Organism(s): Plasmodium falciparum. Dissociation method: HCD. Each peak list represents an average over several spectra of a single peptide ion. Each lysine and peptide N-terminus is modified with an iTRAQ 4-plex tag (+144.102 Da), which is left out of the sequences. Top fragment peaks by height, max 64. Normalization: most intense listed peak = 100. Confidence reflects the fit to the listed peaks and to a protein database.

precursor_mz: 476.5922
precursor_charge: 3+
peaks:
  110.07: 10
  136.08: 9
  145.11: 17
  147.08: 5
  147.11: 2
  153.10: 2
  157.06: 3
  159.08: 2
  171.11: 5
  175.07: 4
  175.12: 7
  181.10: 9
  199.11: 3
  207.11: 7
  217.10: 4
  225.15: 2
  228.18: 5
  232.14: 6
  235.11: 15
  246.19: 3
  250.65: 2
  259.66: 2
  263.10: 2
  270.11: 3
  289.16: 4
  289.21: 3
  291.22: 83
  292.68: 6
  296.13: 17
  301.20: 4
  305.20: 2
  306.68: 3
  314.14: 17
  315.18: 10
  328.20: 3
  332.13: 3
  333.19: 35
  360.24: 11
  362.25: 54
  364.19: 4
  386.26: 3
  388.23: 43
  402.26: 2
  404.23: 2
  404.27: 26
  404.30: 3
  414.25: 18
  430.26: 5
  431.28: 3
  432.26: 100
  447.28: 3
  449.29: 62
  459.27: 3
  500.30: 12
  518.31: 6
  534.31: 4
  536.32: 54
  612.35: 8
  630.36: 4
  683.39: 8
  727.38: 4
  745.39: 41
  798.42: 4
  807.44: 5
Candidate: STVPTDFSSAK
Confidence: 99%
Next best: none in contention
Modifications: only the fixed ones; Molecular formula: C57[13C]6H102N14[15N]2O21; Calculated monoisotopic mass: 1426.7547 Da; Matched intensity: 79%
Annotated peaks: b3 432.26 | y1 291.22 | y3 449.29 | y2 362.25 | y4 536.32 | b6 745.39 | b2 333.19 | a3 404.27 | b3-18 414.25 | tag ion 145.11 | internal PTD 314.14 | internal PTD-18 296.13 | internal FS 235.11 | b2-18 315.18 | internal PT-18 181.10 | y5 683.39 | b5-18 612.35 | internal FS-28 207.11 | b1 232.14 | y4-18 518.31 | internal SS-28 147.08 | internal PT-28 171.11 | internal FS-18 217.10 | b6-18 727.38 | internal SS 175.07 | y6 798.42 | b5 630.36 | internal PT 199.11 | y3-18 431.28 | internal SS-18 157.06 | y4-18^2 259.66 | internal SA 159.08 | internal DF 263.10 | a2 305.20 | y3^2 225.15